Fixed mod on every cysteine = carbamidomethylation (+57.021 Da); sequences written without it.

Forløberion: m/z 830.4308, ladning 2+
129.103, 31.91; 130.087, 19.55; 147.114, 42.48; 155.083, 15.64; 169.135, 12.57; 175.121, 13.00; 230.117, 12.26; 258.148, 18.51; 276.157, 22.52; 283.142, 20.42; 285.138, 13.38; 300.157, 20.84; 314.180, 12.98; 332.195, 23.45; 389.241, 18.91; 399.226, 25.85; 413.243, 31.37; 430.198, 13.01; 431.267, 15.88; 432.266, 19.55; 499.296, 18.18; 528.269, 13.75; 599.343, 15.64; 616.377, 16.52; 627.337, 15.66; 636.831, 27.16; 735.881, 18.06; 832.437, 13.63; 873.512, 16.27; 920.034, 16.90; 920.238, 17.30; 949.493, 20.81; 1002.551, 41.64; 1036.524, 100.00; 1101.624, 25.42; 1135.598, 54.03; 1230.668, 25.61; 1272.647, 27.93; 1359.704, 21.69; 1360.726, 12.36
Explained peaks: 147.114 (y1 +K) | 276.157 (y2 +E) | 389.241 (y3 +L) | 616.377 (y5 +NI) | 873.512 (y7 +EK) | 1002.551 (y8 +E) | 1101.624 (y9 +V) | 1230.668 (y10 +E) | 1359.704 (y11 +E) | 430.198 (b4) | 129.103 (y1-H2O) | 130.087 (y1-NH3) | 258.148 (y2-H2O) | 599.343 (y5-NH3) | 735.881 (y12-NH3²⁺) | 155.083 (b2-H2O) | 283.142 (b3-H2O)
Best candidate: ATQEEVEEKNILEK, probability 0.99
Mods: none | Elemental formula: C70H118N18O28 | Precursor mass error: +6.5 ppm | Explained intensity: 42% | Precursor neutral mass: 1658.847 Da | Order not shown by the fragments: A1-Q3, E8-K9, N10-I11

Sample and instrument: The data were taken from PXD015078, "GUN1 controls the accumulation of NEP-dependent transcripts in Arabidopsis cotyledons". The biological material was derived from Arabidopsis thaliana. Conditions of this sample: strain: Col-0; genotype: wild type; material: seedlings (cotyledons); treatment: lincomycin; time: 6 days after sowing; extract: soluble protein fraction. Digestion was done with trypsin. Instrument of acquisition: Q Exactive.